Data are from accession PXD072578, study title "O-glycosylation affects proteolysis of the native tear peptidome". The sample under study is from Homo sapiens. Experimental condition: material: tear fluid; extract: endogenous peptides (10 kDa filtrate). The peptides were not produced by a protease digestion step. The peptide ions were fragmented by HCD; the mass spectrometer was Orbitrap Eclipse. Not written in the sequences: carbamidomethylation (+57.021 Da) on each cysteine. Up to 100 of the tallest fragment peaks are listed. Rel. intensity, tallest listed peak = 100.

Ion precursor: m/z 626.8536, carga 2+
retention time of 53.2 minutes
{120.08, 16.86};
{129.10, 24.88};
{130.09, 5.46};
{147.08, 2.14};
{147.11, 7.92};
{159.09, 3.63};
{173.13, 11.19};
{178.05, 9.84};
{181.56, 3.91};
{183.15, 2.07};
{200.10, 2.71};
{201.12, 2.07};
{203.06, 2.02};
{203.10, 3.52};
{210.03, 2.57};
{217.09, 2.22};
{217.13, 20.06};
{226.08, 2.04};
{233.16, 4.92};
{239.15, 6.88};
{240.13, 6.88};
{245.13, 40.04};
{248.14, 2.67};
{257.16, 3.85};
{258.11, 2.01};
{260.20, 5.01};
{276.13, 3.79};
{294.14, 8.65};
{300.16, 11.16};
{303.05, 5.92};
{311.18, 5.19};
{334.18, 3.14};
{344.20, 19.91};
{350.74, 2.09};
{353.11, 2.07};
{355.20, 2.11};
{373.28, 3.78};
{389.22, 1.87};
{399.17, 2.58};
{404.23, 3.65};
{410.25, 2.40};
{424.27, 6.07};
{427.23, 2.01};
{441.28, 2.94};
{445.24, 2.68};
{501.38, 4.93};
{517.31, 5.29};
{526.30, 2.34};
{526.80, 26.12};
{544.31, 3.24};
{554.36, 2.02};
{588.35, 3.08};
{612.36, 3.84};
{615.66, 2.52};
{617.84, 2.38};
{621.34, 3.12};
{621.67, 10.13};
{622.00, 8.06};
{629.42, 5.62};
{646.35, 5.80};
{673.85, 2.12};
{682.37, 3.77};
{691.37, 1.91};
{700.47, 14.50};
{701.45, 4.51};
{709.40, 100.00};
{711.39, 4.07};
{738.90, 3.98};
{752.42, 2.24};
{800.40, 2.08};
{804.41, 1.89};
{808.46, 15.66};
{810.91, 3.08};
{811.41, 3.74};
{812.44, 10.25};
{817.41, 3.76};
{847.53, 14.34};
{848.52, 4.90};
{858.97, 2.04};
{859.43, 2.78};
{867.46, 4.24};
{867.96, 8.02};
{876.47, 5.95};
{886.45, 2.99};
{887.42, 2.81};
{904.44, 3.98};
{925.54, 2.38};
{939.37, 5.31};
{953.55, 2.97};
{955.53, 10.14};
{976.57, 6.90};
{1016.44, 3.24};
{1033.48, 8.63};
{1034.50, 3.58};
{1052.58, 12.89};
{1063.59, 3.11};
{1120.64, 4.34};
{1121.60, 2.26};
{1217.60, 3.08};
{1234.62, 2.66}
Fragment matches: 203.10 y2+; 300.16 y3+; 709.40 y7+; 355.20 y7++; 808.46 y8+; 955.53 y9+; 1052.58 y10+; 526.80 y10++; 201.12 b2+; 445.24 b4+; 544.31 b5+; 953.55 b9+; 427.23 b4-H2O+; 526.30 b5-H2O+; 173.13 a2+; 617.84 precursor-H2O++; 311.18 int. PGR; 344.20 int. PFV; 120.08 imm. F
Match: SLPFVPGRVPPS (high, 98%)
Mods: none
Theoretical neutral mass: 1251.6976 Da
Precursor mass error: -3.9 ppm
Matched intensity: 37%
Backbone bonds with an ion: 6 of 11
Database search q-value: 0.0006
Protein's organism: Homo sapiens
Observed mass: 1251.693 Da
Order not fixed by the main ion series: S1-L2, P6-V9, P11-S12
Likely co-fragmented peptide: KQFIENGSEFAQKLLK, 3+, precursor 627.35. Ions: 147.11 y1+; 257.16 b2+; 260.20 y2+; 373.28 y3+; 404.23 b3+; 501.38 y4+; 517.31 b4+; 646.35 b5+; 700.47 y6+; 847.53 y7+; 976.57 y8+; 1120.64 y10+